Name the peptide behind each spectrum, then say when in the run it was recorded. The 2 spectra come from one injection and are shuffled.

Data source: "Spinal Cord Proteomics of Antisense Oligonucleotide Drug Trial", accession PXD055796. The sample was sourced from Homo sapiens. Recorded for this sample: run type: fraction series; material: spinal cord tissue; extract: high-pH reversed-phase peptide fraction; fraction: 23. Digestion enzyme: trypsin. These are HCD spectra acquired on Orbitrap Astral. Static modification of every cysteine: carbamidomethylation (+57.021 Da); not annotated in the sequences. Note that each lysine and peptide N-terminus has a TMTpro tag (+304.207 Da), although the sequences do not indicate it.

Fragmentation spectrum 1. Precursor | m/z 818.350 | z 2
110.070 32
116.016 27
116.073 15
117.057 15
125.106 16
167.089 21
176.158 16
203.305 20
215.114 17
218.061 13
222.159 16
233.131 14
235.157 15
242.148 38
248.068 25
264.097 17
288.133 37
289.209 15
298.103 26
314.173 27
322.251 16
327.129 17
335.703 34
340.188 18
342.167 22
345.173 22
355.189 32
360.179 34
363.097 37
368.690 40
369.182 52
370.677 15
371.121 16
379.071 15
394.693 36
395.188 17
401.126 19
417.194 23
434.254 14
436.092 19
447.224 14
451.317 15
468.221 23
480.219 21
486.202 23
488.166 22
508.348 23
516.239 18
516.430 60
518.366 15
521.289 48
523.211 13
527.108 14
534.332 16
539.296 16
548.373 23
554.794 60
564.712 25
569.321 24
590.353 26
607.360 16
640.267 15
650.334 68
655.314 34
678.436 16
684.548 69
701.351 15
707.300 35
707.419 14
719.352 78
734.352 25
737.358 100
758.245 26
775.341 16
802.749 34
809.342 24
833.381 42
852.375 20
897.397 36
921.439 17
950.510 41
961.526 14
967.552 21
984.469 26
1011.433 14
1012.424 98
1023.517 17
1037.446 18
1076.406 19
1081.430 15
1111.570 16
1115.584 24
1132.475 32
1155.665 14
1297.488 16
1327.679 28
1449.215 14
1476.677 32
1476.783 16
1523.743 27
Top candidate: ESESCDCLQGF, probability 98%
Peak labels: {"b(1)": 434.254, "y(4)-NH3": 447.224, "b(2)": 521.289, "b(3)": 650.334, "b(4)-H2O": 719.352, "b(4)": 737.358, "precursor-H2O^2": 809.342, "b(5)": 897.397, "b(6)": 1012.424}
Elution time: 6.2 minutes

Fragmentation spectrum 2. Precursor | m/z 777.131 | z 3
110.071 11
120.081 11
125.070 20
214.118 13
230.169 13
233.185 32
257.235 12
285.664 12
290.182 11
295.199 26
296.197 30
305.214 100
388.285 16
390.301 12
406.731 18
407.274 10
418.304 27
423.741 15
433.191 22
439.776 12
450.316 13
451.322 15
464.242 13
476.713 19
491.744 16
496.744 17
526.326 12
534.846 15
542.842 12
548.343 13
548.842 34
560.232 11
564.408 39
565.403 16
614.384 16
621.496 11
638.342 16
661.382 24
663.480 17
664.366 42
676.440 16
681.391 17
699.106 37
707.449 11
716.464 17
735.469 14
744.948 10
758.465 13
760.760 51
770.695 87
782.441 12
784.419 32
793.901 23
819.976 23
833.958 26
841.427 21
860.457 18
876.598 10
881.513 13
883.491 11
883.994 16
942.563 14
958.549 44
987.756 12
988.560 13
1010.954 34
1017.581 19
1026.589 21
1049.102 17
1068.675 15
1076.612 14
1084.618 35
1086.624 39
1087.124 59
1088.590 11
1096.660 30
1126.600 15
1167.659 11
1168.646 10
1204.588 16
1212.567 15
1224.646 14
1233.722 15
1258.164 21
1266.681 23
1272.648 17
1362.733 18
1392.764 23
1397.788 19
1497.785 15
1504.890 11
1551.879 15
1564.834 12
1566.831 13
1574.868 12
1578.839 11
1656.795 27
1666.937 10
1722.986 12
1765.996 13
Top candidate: LMDKPEMNVVLK, probability 99%
Peak labels: {"cleaved tag": 305.214, "a(1)": 390.301, "b(1)": 418.304, "y(1)": 451.322, "b(4)^2": 548.842, "y(2)": 564.408, "y(3)": 663.480, "b(3)": 664.366, "b(8)^2": 784.419, "b(9)^2": 833.958, "y(5)": 876.598, "b(10)^2": 883.491, "b(10)^2 iso1": 883.994, "a(4)": 1068.675, "b(4)": 1096.660, "y(8)": 1233.722, "b(9)": 1666.937, "b(10)": 1765.996}
Elution time: 9.9 minutes